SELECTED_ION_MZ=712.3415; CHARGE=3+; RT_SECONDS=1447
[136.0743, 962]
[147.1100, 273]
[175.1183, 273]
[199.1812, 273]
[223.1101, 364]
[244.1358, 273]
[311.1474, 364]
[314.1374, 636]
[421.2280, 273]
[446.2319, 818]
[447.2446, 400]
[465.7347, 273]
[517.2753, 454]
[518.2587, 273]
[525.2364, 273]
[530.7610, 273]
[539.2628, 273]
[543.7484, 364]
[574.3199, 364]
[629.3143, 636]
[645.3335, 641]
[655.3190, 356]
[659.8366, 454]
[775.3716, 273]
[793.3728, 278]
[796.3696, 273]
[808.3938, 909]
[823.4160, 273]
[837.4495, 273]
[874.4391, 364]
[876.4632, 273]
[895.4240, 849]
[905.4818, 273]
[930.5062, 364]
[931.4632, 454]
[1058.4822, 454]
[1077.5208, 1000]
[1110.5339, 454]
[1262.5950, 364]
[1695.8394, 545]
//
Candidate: WRGQTPFGFYSYQAPSSR (prob. 0.99)
PTMs: none
Calculated monoisotopic mass: 2134.0021 Da
Error: +0.3 ppm
Backbone bonds with an ion: 10 of 17
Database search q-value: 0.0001
Precursor neutral mass: 2134.003 Da
Interpreted peaks: {"imm(Y)": 136.07, "y1": 175.12, "y2-H2O": 244.14, "y4": 446.23, "b8^2+": 465.73, "y5": 517.28, "b9-NH3^2+": 530.76, "b9^2+": 539.26, "b5": 629.31, "y6": 645.33, "b11-H2O^2+": 655.32, "y7": 808.39, "y8": 895.42, "y9": 1058.48, "b9": 1077.52, "y11": 1262.60}

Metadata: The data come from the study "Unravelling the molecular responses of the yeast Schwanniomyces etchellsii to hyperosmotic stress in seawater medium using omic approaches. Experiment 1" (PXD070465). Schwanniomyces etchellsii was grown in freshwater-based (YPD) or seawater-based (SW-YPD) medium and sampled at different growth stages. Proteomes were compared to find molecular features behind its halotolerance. Experimental condition: organism: Schwanniomyces etchellsii; strain: CECT 11406; material: yeast cells. Protease: trypsin. Mass spectrometer used: TripleTOF 6600+.